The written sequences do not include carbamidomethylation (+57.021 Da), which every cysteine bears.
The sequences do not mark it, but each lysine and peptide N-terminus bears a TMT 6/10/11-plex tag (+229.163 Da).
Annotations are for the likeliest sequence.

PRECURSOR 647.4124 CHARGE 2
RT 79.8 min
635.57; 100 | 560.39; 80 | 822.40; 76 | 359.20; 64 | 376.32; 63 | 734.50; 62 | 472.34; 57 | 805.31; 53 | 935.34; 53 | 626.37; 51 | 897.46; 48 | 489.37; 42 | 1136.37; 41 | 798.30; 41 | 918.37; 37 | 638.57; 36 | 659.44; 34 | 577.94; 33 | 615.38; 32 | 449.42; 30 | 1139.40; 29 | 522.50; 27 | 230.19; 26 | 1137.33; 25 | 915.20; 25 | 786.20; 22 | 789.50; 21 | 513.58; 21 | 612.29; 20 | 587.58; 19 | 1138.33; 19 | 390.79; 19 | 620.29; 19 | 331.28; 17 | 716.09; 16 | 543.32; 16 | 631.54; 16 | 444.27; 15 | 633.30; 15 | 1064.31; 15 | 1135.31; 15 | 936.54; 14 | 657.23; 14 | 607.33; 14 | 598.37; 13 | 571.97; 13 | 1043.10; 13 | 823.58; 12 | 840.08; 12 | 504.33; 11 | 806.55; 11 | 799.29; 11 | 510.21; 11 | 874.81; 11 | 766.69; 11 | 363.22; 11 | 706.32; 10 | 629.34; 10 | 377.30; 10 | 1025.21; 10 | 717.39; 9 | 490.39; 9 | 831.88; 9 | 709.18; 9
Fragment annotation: 331.28 -> a1; 359.20 -> b1; 376.32 -> y1; 377.30 -> y1 M+1; 444.27 -> a2; 472.34 -> b2; 489.37 -> y2; 490.39 -> y2 M+1; 543.32 -> y3-17; 560.39 -> y3; 607.33 -> a3; 635.57 -> b3; 638.57 -> precursor-18^2; 659.44 -> y4; 734.50 -> b4; 805.31 -> b5; 822.40 -> y5; 823.58 -> y5 M+1; 918.37 -> b6; 935.34 -> y6; 936.54 -> y6 M+1
Candidates, best first:
1) EIYVAIK - 99%
Calculated mass: 1292.8110 Da
Mass error: -0.6 ppm
Bonds covered: 6 of 6
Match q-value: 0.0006
Protein's organism: Homo sapiens
Observed mass: 1292.810 Da

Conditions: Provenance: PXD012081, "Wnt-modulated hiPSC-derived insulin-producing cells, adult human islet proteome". The sample material stems from Homo sapiens. Protease: trypsin. Instrument: Orbitrap Fusion; fragmentation: CID. Fragment masses are of low resolution, good to about 0.5 m/z.